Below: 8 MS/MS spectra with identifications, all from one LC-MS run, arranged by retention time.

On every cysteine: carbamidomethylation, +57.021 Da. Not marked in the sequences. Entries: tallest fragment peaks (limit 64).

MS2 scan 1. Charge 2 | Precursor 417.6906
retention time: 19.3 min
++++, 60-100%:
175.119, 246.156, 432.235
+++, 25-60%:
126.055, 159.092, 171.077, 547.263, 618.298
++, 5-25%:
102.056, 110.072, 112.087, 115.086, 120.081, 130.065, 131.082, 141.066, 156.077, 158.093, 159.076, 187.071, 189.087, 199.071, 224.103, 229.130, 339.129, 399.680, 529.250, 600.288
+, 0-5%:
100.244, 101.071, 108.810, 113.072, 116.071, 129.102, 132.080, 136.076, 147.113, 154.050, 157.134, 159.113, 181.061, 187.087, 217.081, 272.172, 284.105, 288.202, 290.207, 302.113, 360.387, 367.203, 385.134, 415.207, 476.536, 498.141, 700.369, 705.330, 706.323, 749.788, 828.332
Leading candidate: ESADWAR
Estimated confidence: 0.99
Matched intensity: 69% | Bonds covered: 6 of 6 | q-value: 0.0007 | Neutral mass: 833.367 Da
Labelled peaks: 432.235 -> y3, 246.156 -> y2, 175.119 -> y1, 159.092 -> Imm-W, 547.263 -> y4, 618.298 -> y5, 199.071 -> b2-18, 102.056 -> a1, 158.093 -> y1-17, 159.076 -> int. SA, 189.087 -> a2, 141.066 -> int. SA-18, 187.071 -> int. AD, 131.082 -> int. SA-28, 229.130 -> y2-17, 112.087 -> Imm-R-17, 529.250 -> y4-18, 600.288 -> y5-18, 705.330 -> y6, 217.081 -> b2, 385.134 -> b4-18, 415.207 -> y3-17, 302.113 -> int. DW

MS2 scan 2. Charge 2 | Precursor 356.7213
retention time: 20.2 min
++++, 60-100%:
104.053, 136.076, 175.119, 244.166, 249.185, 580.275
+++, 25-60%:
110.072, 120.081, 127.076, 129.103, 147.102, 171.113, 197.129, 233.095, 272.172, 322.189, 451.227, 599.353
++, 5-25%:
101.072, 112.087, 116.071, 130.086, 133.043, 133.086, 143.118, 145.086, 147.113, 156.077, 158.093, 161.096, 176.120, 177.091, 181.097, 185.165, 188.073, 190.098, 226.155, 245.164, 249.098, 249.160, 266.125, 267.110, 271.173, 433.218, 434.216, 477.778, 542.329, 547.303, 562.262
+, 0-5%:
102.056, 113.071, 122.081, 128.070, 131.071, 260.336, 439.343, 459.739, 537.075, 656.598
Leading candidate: IGLGQPK
Estimated confidence: 0.85
Matched intensity: 20% | Bonds covered: 4 of 6 | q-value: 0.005 | Neutral mass: 711.428 Da
Labelled peaks: 244.166 -> y2, 599.353 -> y6, 171.113 -> b2, 129.103 -> y1-18, 143.118 -> a2, 226.155 -> y2-18, 147.113 -> y1, 130.086 -> y1-17, 542.329 -> y5, 101.072 -> Imm-Q

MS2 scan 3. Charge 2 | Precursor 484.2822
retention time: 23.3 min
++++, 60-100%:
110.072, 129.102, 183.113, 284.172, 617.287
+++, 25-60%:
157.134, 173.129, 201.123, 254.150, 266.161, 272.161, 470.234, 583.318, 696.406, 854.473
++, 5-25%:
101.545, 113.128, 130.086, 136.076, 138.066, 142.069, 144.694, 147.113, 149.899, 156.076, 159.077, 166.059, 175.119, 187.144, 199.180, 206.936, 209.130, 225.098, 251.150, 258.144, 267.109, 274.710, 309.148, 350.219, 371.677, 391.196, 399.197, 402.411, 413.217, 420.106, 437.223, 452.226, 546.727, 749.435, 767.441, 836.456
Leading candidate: ISAILADHK
Estimated confidence: 0.99
Matched intensity: 71% | Bonds covered: 8 of 8 | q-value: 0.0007 | Neutral mass: 966.550 Da
Labelled peaks: 129.102 -> y1-18, 284.172 -> y2, 110.072 -> Imm-H, 183.113 -> b2-18, 254.150 -> b3-18, 854.473 -> y8, 173.129 -> a2, 583.318 -> y5, 266.161 -> y2-18, 201.123 -> b2, 272.161 -> b3, 696.406 -> y6, 470.234 -> y4, 767.441 -> y7, 399.197 -> y3, 452.226 -> y4-18, 130.086 -> y1-17, 147.113 -> y1, 749.435 -> y7-18, 836.456 -> y8-18, 159.077 -> int. SA

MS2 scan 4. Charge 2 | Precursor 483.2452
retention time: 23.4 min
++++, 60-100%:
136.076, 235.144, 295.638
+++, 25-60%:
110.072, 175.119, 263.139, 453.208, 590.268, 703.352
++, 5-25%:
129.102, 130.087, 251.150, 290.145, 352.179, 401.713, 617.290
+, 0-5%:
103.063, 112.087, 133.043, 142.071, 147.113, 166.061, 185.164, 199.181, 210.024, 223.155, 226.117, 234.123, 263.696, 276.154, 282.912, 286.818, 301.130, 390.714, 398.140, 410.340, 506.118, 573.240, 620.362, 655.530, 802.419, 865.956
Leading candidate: YVIHYDR
Estimated confidence: 0.99
Matched intensity: 87% | Bonds covered: 6 of 6 | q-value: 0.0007 | Neutral mass: 964.476 Da
Labelled peaks: 136.076 -> Imm-Y, 295.638 -> y4^2+, 235.144 -> a2, 703.352 -> y5, 590.268 -> y4, 175.119 -> y1, 110.072 -> Imm-H, 263.139 -> b2, 453.208 -> y3, 251.150 -> int. IH, 352.179 -> y5^2+, 401.713 -> y6^2+, 290.145 -> y2, 301.130 -> int. HY, 802.419 -> y6, 223.155 -> int. IH-28, 112.087 -> Imm-R-17, 573.240 -> y4-17

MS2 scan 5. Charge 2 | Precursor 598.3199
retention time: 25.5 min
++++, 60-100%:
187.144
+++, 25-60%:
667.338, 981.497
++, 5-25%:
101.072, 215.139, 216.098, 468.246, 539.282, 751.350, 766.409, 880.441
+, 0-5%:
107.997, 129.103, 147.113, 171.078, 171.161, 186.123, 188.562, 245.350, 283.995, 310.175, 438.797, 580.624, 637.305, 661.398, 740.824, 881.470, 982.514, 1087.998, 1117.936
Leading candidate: TLTNVGAAGTYK
Estimated confidence: 0.99
Matched intensity: 78% | Bonds covered: 8 of 11 | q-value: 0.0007 | Neutral mass: 1194.625 Da
Labelled peaks: 187.144 -> a2, 667.338 -> y7, 981.497 -> y10, 215.139 -> b2, 216.098 -> int. TN, 880.441 -> y9, 539.282 -> y5, 468.246 -> y4, 766.409 -> y8, 147.113 -> y1, 129.103 -> y1-18, 310.175 -> y2

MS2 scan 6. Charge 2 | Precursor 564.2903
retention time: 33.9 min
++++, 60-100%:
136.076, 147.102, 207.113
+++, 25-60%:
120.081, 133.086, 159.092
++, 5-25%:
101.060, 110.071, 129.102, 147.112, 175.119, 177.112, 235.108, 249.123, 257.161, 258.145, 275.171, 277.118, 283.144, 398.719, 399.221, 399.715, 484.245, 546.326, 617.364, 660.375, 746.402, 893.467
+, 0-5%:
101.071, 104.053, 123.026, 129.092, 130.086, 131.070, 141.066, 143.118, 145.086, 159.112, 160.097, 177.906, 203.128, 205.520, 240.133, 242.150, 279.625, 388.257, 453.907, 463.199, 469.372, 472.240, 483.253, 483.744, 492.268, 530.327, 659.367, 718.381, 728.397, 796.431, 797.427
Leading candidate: AYFEASALQK
Estimated confidence: 0.99
Matched intensity: 50% | Bonds covered: 7 of 9 | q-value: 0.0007 | Neutral mass: 1126.566 Da
Labelled peaks: 136.076 -> Imm-Y, 207.113 -> a2, 120.081 -> Imm-F, 235.108 -> b2, 617.364 -> y6, 893.467 -> y8, 249.123 -> int. FE-28, 746.402 -> y7, 277.118 -> int. FE, 258.145 -> y2-17, 129.102 -> y1-18, 546.326 -> y5, 257.161 -> y2-18, 275.171 -> y2, 147.112 -> y1, 728.397 -> y7-18, 388.257 -> y3, 242.150 -> int. LQ, 130.086 -> y1-17, 101.071 -> Imm-Q

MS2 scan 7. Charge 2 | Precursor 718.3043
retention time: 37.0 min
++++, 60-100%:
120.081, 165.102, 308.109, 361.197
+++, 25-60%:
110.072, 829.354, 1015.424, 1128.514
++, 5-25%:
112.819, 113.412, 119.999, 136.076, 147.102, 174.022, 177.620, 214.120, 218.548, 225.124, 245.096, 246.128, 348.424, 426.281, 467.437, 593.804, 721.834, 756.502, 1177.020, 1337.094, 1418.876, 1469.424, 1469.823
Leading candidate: FCIADSEHDWR
Estimated confidence: 0.90
Matched intensity: 46% | Bonds covered: 4 of 10 | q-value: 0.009 | Neutral mass: 1434.594 Da
Labelled peaks: 361.197 -> y2, 308.109 -> b2, 120.081 -> Imm-F, 1015.424 -> y8, 829.354 -> y6, 110.072 -> Imm-H, 1128.514 -> y9

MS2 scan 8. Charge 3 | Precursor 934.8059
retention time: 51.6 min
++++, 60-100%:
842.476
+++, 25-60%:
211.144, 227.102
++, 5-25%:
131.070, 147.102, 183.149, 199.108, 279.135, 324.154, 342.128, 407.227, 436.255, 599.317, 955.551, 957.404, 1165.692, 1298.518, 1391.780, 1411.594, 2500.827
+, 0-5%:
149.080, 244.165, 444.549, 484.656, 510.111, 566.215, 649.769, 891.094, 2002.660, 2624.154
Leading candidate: SPDEHPFFPEDLPEPLLPPLQYPK
Estimated confidence: 0.90
Matched intensity: 80% | Bonds covered: 9 of 23 | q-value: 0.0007 | Neutral mass: 2801.396 Da
Labelled peaks: 842.476 -> y7, 211.144 -> int. LP, 227.102 -> int. PE, 1165.692 -> y10, 1298.518 -> b11, 1411.594 -> b12, 183.149 -> int. LP-28, 342.128 -> int. PDE, 955.551 -> y8, 599.317 -> int. PPLQY, 957.404 -> b8, 199.108 -> int. PE-28, 324.154 -> int. PEP, 1391.780 -> y12, 436.255 -> int. PPLQ, 407.227 -> y3, 649.769 -> b11^2+, 566.215 -> b5, 244.165 -> y2

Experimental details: Species: Oryza sativa. Experimental condition: material: etiolated seedlings; treatment: ethylene; dose: 10 μL/L; time: 8 h ethylene, 2-day-old seedlings; extract: GFP-Trap immunoprecipitation. The peptides result from digestion with trypsin. MS/MS acquired on Q Exactive.